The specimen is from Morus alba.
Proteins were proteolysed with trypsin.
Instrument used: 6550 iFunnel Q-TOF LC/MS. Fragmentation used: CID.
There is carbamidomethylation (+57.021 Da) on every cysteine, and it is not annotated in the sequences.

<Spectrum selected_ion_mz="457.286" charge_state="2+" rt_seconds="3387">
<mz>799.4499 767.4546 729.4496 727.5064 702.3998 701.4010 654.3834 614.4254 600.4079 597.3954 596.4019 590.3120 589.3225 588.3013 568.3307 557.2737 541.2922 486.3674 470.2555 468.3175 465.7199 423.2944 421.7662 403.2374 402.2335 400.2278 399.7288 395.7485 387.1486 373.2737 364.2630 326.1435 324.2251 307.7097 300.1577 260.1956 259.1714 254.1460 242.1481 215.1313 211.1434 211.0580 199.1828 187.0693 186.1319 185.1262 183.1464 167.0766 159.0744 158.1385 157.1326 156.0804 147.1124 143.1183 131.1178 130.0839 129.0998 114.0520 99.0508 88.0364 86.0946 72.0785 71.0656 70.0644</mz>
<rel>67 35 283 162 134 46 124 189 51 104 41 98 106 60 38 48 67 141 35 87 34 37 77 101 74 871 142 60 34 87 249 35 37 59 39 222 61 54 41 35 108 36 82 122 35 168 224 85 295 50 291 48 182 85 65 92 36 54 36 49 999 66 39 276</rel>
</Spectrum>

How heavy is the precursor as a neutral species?
912.557 Da, the result of (m/z minus 1.00728) times 2.

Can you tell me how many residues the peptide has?
Number of residues: 8.

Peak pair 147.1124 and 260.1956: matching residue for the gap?
The interval measures 113.0832 and matches leucine or isoleucine (L/I), residue mass 113.0841.

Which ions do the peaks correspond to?
86.09 -> L/I immonium | 157.13 -> a2 | 729.45 -> y6 | 260.20 -> y2 | 147.11 -> y1 | 185.13 -> b2 | 486.37 -> y4 | 654.38 -> b6 | 130.08 -> y1-NH3 | 373.27 -> y3 | 421.77 -> y7(2+) | 541.29 -> b5 | 600.41 -> y5 | 767.45 -> b7 | 470.26 -> int. LENL | 186.13 -> b2 isotope

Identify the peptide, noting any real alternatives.
ALENLLIK
Probability correct: 0.90
Lower-ranked matches: -

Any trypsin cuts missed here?
None were missed.

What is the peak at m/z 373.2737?
The ion at m/z 373.2737 is y3, corresponding to the last 3 residues (LIK), charge 1+.

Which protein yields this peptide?
Thioredoxin domain-containing protein (L484_003633, W9R3C2, Morus notabilis), residues 186 to 193.

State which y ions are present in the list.
y1, y2, y3, y4, y5, y6 and y7.